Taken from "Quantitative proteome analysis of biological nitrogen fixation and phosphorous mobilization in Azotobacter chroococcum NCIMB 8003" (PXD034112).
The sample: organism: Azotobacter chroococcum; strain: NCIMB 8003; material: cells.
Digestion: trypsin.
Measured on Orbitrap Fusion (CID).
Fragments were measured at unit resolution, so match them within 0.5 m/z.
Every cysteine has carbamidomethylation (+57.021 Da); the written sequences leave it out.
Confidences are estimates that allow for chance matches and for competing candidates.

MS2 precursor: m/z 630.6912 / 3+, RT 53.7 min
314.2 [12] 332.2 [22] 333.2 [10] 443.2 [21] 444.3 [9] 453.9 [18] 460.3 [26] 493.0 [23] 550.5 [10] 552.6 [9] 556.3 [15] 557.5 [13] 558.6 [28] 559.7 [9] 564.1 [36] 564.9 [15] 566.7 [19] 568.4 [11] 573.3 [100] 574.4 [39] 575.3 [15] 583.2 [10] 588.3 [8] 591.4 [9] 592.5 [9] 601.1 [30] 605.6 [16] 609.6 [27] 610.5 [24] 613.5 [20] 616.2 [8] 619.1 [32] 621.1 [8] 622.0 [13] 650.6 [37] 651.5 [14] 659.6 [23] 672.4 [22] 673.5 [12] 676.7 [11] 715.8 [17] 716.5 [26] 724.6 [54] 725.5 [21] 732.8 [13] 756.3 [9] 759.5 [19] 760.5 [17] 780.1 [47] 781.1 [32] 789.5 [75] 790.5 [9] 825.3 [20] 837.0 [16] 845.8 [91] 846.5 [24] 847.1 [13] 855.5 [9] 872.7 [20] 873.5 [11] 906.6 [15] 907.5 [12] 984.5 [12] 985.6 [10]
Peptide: SLIEGQKVEFSVIQGQK 0.99
Molecular formula: C84H140N22O27 | Monoisotopic mass: 1889.0258 Da | Precursor mass error: +13.7 ppm | Intensity explained: 49% | Bond coverage: 12 of 16 | Observed mass: 1889.052 Da | Order taken from the database: S1-L2, G5-K7, G15-Q16
Explained peaks:
332.2,y(3)
460.3,y(4)
573.3,y(5)
672.4,y(6)
759.5,y(7)
906.6,y(8)
453.9,y(8) 2+
724.6,y(13) 2+
845.8,y(15) 2+
564.1,y(15) 3+
314.2,b(3)
443.2,b(4)
756.3,b(7)
855.5,b(8)
984.5,b(9)
493.0,b(9) 2+
659.6,b(12) 2+
780.1,b(14) 2+
872.7,b(16) 2+
556.3,y(5)-NH3
650.6,b(12)-H2O 2+
574.4,y(5) M+1
673.5,y(6) M+1